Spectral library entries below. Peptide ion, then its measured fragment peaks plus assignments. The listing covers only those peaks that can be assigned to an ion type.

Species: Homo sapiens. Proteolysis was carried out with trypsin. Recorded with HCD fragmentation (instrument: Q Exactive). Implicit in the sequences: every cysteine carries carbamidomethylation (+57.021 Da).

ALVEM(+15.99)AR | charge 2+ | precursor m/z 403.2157
	102.055 <4> E immonium
	112.087 <4> R-NH3 immonium
	157.133 <90> a2
	158.092 <5> y1-NH3
	175.119 <29> y1
	185.128 <33> b2
	246.156 <6> y2
	329.193 <13> y3-CH4SO
	393.190 <11> y3
	458.234 <41> y4-CH4SO
	504.221 <4> y4-H2O
	522.233 <51> y4
	557.303 <100> y5-CH4SO
	621.301 <68> y5
	670.387 <5> y6-CH4SO
Probability correct: 99%

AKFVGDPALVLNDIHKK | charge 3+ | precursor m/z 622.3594
	110.071 <11> H immonium
	120.081 <18> F immonium
	129.102 <100> y1-H2O
	130.086 <6> y1-NH3
	141.102 <4> internal PA-CO
	147.113 <12> y1
	169.097 <7> internal PA
	183.113 <5> b2-NH3
	200.139 <22> b2
	219.149 <17> internal FV-CO
	247.144 <9> internal FV
	251.150 <6> internal IH
	266.161 <8> internal HK
	275.207 <6> y2
	282.181 <7> internal PAL
	304.165 <8> internal FVG
	329.198 <4> b3-H2O
	341.145 <4> internal GDPA
	347.207 <9> b3
	381.249 <5> internal PALV
	412.266 <14> y3
	419.191 <7> internal FVGD
	434.255 <4> y7^2
	525.349 <8> y4
	618.323 <13> b6
	624.376 <30> y11^2
	640.375 <7> y5
	710.400 <9> y13^2
	715.376 <4> b7
	737.395 <3> y6-NH3
	754.420 <29> y6
	759.934 <8> y14^2
	786.412 <23> b8
	833.468 <10> y15^2
	867.502 <43> y7
	899.497 <21> b9
	966.572 <32> y8
	998.565 <9> b10
	1079.656 <14> y9
	1150.696 <4> y10
	1247.745 <18> y11
	1419.796 <7> y13
Probability correct: 99%

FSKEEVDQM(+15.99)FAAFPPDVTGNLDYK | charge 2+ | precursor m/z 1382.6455
	129.102 <12> y1-H2O
	147.113 <3> y1
	216.134 <3> internal SK
	310.176 <16> y2
	363.202 <3> b3
	409.207 <3> internal PPDV
	425.202 <8> y3
	474.235 <4> b4-H2O
	492.245 <8> b4
	510.255 <3> internal PPDVT
	538.287 <4> y4
	621.287 <8> b5
	652.330 <3> y5
	709.351 <11> y6
	720.355 <10> b6
	810.398 <14> y7
	835.381 <11> b7
	945.434 <3> b8-H2O
	963.438 <5> b8
	1024.493 <5> y9
	1046.480 <3> b9-CH4SO
	1110.476 <3> b9
	1121.546 <11> y10
	1200.591 <7> y11-H2O
	1218.597 <100> y11
	1257.542 <3> b10
	1258.549 <3> b10 isotope
	1264.583 <3> b11-CH4SO
	1265.586 <4> y22^2
	1328.580 <4> b11
	1329.583 <4> b11 isotope
	1335.620 <4> b12-CH4SO
	1336.621 <6> b12-CH4SO isotope
	1365.669 <15> y12
	1366.671 <20> y12 isotope
	1399.620 <6> b12
	1400.623 <9> b12 isotope
	1436.703 <7> y13
	1437.706 <10> y13 isotope
	1482.688 <8> b13-CH4SO
	1483.691 <13> b13-CH4SO isotope
	1507.740 <5> y14
	1508.741 <7> y14 isotope
	1546.686 <12> b13
	1547.689 <19> b13 isotope
Probability correct: 99%

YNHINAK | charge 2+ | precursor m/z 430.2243
	110.071 <47> H immonium
	129.102 <100> y1-H2O
	130.086 <46> y1-NH3
	136.075 <75> Y immonium
	147.113 <82> y1
	201.123 <4> y2-NH3
	218.149 <13> y2
	223.155 <5> internal HI-CO
	251.150 <9> internal HI
	252.109 <5> internal NH
	261.087 <10> b2-NH3
	278.113 <4> b2
	291.671 <21> y5^2
	332.192 <14> y3
	340.180 <4> y6-NH3^2
	348.692 <18> y6^2
	365.192 <5> internal NHI
	398.144 <13> b3-NH3
	415.172 <12> b3
	421.711 <5> precursor-NH3^2
	436.229 <9> internal HINA
	445.276 <18> y4
	582.335 <23> y5
	642.297 <4> b5
	696.375 <14> y6
Probability correct: 99%

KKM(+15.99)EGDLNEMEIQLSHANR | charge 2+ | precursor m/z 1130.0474
	175.119 <6> y1
	257.197 <4> b2
	289.161 <5> y2
	340.234 <2> b3-CH4SO
	360.198 <7> y3
	404.232 <2> b3
	469.276 <3> b4-CH4SO
	497.257 <9> y4
	526.297 <1> b5-CH4SO
	533.275 <5> b4
	584.289 <17> y5
	641.324 <8> b6-CH4SO
	697.372 <10> y6
	705.322 <11> b6
	754.409 <4> b7-CH4SO
	818.406 <3> b7
	825.431 <15> y7
	868.451 <2> b8-CH4SO
	932.449 <3> b8
	938.515 <11> y8
	969.951 <6> y17-CH4SO^2
	997.493 <3> b9-CH4SO
	1001.950 <5> y17^2
	1033.999 <7> y18-CH4SO^2
	1061.492 <3> b9
	1065.998 <6> y18^2
	1067.558 <8> y9
	1098.044 <100> precursor-CH4SO^2
	1121.040 <10> precursor-H2O^2
	1121.536 <23> precursor-NH3^2
	1192.532 <2> b10
	1198.598 <11> y10
	1257.575 <3> b11-CH4SO
	1321.575 <3> b11
	1327.641 <7> y11
	1370.662 <3> b12-CH4SO
	1434.655 <2> b12
	1441.683 <9> y12
	1498.723 <2> b13-CH4SO
	1554.767 <14> y13
	1611.805 <2> b14-CH4SO
	1669.792 <2> y14
	1675.797 <1> b14
	1726.817 <6> y15
	1855.860 <4> y16
	1938.900 <2> y17-CH4SO
Probability correct: 99%